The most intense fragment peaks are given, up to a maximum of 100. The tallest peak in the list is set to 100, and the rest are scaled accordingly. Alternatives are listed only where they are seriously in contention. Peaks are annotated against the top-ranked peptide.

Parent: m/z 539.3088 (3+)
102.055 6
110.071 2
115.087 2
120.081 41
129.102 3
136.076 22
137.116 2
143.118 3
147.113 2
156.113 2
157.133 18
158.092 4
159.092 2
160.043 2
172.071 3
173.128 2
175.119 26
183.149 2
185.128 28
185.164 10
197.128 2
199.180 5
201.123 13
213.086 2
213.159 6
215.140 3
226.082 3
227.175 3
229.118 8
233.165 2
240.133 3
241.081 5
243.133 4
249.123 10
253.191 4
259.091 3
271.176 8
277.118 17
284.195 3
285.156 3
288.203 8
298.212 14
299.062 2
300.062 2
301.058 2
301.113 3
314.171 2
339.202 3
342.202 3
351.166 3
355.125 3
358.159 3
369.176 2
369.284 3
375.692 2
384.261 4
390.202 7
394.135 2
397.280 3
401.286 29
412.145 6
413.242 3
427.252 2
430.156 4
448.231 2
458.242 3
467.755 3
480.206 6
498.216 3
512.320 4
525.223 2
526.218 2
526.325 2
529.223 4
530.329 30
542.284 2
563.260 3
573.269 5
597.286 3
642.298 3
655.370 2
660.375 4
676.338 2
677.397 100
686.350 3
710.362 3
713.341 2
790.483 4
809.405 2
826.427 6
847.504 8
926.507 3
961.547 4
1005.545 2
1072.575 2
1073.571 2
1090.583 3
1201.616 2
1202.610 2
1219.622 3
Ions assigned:
y1 +R: 175.119
y2 +L: 288.203
y3 +L: 401.286
y4 +E: 530.329
y5 +F: 677.397
y5^2+: 339.202
y6 +I: 790.483
y7 +G: 847.504
y8 +N: 961.547
y9 +E: 1090.583
y10 +E: 1219.622
b2 +LA: 185.128
b3 +L: 298.212
b4 +V: 397.280
b5 +E: 526.325
b6 +E: 655.370
b8 +NG: 826.427
y1-NH3: 158.092
y2-NH3: 271.176
y3-NH3: 384.261
y4-H2O: 512.320
y5-NH3: 660.375
y9-H2O: 1072.575
y9-NH3: 1073.571
y10-H2O: 1201.616
y10-NH3: 1202.610
b8-NH3: 809.405
a2: 157.133
a4: 369.284
internal NG: 172.071
internal LV-CO: 185.164
internal LL-CO: 199.180
internal VE-CO: 201.123
internal LV: 213.159
internal EL-CO: 215.140
internal LL: 227.175
internal VE: 229.118
internal EE-H2O: 241.081
internal EL: 243.133
internal FE-CO: 249.123
internal EE: 259.091
internal FE: 277.118
internal ALV: 284.195
internal NGI: 285.156
internal ENG: 301.113
internal LVE: 342.202
internal VEE: 358.159
internal IFE: 390.202
internal ALVE: 413.242
internal EENG: 430.156
Imm-E: 102.055
Imm-F: 120.081
Leading candidate: LALVEENGIFELLR
Confidence: secure
Modifications: none
Chemical formula: C74H122N18O22
Mass error: +4.0 ppm
Explained intensity: 77%
Source protein: Plakophilin-3 (PKP3, Q9Y446)
Position in protein: 397-410
Species: Homo sapiens
Measured neutral mass: 1614.905 Da

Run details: Species of origin: Homo sapiens. Recorded for this sample: material: breast tumour tissue (FFPE) spiked with super-SILAC mix. Proteolytic enzyme: trypsin. MS2 fragmentation method: HCD.